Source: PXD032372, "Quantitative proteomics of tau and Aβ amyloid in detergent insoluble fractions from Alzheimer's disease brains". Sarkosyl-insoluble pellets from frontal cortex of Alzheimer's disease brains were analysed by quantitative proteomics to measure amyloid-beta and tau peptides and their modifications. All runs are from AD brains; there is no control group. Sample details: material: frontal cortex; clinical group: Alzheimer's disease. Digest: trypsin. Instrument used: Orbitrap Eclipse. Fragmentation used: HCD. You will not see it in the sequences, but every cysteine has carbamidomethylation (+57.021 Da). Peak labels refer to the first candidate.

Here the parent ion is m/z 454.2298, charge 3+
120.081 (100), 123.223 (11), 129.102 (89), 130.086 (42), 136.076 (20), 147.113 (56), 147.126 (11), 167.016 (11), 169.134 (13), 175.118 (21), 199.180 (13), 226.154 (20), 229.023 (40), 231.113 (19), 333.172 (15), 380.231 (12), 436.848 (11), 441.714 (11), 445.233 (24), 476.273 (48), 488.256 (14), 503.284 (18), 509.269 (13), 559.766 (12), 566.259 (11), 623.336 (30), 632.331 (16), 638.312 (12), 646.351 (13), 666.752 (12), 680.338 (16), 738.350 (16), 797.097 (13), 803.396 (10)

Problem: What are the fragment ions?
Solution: {"y1": 147.113, "y4": 476.273, "y5": 623.336, "b2": 226.154, "b4": 380.231, "b5": 509.269, "b7": 738.350, "y1-H2O": 129.102, "y1-NH3": 130.086, "imm(F)": 120.081}

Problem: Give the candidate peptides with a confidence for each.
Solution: KPPGENDFDTIK
Estimated confidence: high
Lower-ranked matches: none found

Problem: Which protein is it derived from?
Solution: Microtubule-associated serine/threonine-protein kinase 1 (MAST1, Q9Y2H9), residues 367 to 378.